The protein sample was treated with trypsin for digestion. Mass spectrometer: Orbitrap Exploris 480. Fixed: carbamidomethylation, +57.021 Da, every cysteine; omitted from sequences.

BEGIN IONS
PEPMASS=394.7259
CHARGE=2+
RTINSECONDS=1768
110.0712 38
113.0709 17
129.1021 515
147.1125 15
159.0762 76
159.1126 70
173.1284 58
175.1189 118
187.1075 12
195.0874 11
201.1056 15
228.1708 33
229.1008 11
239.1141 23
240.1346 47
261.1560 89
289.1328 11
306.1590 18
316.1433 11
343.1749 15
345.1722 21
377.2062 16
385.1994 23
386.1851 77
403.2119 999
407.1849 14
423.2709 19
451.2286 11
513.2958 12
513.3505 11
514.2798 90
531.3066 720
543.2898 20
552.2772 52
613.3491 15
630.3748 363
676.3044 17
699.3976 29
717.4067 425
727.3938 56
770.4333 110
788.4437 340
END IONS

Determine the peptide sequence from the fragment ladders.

The 2+ precursor ion, m/z 394.7259, has neutral mass 787.437 Da.

Beginning at water plus a proton (19.018), read the y ions from the C-terminus:
y1 175.1189: +156.1011 = R
y2 306.1590: +131.0401 = M
y3 403.2119: +97.0529 = P
y4 531.3066: +128.0947 = K
y5 630.3748: +99.0682 = V
y6 717.4067: +87.0319 = S
From the last y ion up to MH+: 71.04 = A

The peptide ASVKPMR is the match, with a theoretical mass of 787.437 Da.

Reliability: almost certain
Annotated peaks:
  159.0762 b2
  159.1126 int SV-CO
  175.1189 y1
  187.1075 int SV
  201.1056 int PM-CO
  228.1708 int VK
  229.1008 int PM
  240.1346 b3-H2O
  289.1328 y2-NH3
  306.1590 y2
  385.1994 y3-H2O
  386.1851 y3-NH3
  403.2119 y3
  513.2958 y4-H2O
  514.2798 y4-NH3
  531.3066 y4
  613.3491 y5-NH3
  630.3748 y5
  699.3976 y6-H2O
  717.4067 y6
  788.4437 precursor